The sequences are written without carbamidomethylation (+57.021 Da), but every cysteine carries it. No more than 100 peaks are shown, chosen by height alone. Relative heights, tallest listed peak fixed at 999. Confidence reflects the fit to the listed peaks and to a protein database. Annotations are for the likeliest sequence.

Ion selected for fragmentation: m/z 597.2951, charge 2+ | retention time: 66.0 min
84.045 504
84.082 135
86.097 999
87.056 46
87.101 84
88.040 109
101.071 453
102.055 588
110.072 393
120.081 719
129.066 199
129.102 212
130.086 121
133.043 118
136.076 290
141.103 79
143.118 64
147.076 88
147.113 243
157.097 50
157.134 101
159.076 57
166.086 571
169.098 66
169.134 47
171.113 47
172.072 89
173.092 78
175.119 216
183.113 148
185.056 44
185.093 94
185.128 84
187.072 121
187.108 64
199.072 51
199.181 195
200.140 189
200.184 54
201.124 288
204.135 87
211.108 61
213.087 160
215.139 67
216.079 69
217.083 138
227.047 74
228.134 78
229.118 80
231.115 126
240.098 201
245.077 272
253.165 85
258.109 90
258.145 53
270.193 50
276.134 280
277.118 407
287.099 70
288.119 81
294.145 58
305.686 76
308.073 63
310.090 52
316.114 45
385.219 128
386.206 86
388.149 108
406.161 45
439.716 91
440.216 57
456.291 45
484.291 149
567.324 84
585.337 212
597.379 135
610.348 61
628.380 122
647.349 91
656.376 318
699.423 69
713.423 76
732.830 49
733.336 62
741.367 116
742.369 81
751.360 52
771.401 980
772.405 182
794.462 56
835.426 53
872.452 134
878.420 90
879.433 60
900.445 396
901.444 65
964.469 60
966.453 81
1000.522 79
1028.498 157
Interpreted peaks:
84.045,immonium E-H2O
86.097,immonium L/I
87.101,immonium L/I iso1
88.040,immonium D
101.071,immonium Q
102.055,immonium E
120.081,immonium F
166.086,y1+
253.165,b2-NH3+
270.193,b2+
276.134,y2-H2O+
277.118,y2-NH3+
288.119,int(TAD)
294.145,y2+
316.114,int(ADE)
385.219,b3+
386.206,b7++
406.161,y3-NH3+
456.291,a4+
484.291,b4+
567.324,b5-H2O+
585.337,b5+
628.380,a6+
656.376,b6+
771.401,b7+
772.405,b7+ iso1
872.452,a8+
900.445,b8+
901.444,b8+ iso1
1028.498,b9+
Match: IRDVTADEQF
Confidence: 99%
PTMs: none
Explained intensity: 52%
Protein: Cystatin cpi-2 (cpi-2, G5ECM9)
Location: 134-143

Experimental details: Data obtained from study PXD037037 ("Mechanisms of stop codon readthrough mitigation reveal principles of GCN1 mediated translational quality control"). Species listed for the study: Caenorhabditis elegans and Homo sapiens. The sample was digested using trypsin. Note that the data were acquired on Q Exactive HF with HCD fragmentation.